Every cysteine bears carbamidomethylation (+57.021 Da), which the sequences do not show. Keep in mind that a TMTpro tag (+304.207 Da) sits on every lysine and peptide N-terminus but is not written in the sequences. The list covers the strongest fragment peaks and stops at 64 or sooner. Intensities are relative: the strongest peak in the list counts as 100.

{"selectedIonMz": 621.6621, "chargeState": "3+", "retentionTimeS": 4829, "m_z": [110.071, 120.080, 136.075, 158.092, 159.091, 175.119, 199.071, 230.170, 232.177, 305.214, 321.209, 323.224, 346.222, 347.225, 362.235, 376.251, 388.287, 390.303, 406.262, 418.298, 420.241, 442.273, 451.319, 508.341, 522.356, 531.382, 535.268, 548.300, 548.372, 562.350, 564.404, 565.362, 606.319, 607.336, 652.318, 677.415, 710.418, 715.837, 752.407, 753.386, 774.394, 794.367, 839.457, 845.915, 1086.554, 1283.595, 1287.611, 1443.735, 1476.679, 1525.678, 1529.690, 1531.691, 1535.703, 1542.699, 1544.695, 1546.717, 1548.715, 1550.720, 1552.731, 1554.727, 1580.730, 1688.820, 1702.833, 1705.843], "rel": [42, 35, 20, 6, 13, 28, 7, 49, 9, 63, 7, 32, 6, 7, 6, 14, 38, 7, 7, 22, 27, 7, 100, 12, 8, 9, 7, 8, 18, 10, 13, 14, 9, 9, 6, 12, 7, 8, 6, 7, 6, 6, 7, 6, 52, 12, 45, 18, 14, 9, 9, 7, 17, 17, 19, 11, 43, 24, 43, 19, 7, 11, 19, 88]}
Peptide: DWFRDEMQK (confidence 0.99)
Mods: only the fixed ones
Elemental formula: C71[13C]14H129N17[15N]4O23S
Calculated mass: 1861.9642 Da
Error: +0.1 ppm
Cleavages seen: 6 of 8
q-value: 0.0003
Source protein: Eukaryotic translation initiation factor 5B (Eif5b, Q05D44)
Protein positions: 1192-1200
Organism: Mus musculus
Residues the ladder does not order: R4-D5, M7-Q8
Ions assigned: 451.319: y1 | 305.214: intact tag | 120.080: immonium F | 420.241: b1 | 1443.735: y8 | 159.091: immonium W | 562.350: y2-NH3 | 606.319: b2 | 753.386: b3 | 839.457: y4 | 710.418: y3

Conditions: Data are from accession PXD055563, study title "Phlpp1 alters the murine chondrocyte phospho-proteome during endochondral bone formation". Species of origin: Mus musculus. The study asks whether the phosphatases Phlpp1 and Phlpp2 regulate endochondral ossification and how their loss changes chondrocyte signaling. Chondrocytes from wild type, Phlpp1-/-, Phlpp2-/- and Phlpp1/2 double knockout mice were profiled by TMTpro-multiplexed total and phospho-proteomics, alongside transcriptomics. The digest was prepared with trypsin. The instrument was Orbitrap Fusion Lumos.